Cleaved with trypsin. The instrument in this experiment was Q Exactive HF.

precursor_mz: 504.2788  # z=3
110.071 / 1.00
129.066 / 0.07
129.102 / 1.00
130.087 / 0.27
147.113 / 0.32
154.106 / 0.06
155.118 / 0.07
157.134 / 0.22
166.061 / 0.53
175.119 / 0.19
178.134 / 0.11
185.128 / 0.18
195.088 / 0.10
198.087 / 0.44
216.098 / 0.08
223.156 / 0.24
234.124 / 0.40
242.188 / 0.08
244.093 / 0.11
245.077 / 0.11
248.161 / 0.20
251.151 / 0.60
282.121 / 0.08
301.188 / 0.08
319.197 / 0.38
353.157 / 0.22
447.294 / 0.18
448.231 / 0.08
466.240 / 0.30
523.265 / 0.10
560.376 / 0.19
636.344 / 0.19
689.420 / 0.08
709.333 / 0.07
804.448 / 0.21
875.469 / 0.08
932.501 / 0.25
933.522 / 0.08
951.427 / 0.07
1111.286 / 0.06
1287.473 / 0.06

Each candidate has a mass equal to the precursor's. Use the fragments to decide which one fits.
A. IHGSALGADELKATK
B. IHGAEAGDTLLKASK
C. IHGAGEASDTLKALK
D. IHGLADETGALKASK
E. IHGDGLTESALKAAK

A
Number of matched b and y ions: 12 for A, 2 for B, 2 for C, 2 for D and 2 for E.

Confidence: firm
Identified fragments:
- 129.10: y1-H2O
- 110.07: Imm-H
- 251.15: b2
- 198.09: GSA-H2O internal
- 319.20: y3
- 147.11: y1
- 466.24: b5
- 130.09: y1-NH3
- 932.50: y9
- 223.16: a2
- 157.13: AL-CO internal
- 353.16: HGSA internal
- 804.45: y7
- 248.16: y2
- 636.34: b7
- 560.38: y5
- 185.13: AL internal
- 447.29: y4
- 244.09: GAD internal
- 245.08: DE internal
- 195.09: HG internal
- 301.19: y3-H2O
- 689.42: y6
- 875.47: y8
- 242.19: LK internal
- 216.10: GSA internal
- 448.23: b5-H2O
- 282.12: HGS internal
- 129.07: GA internal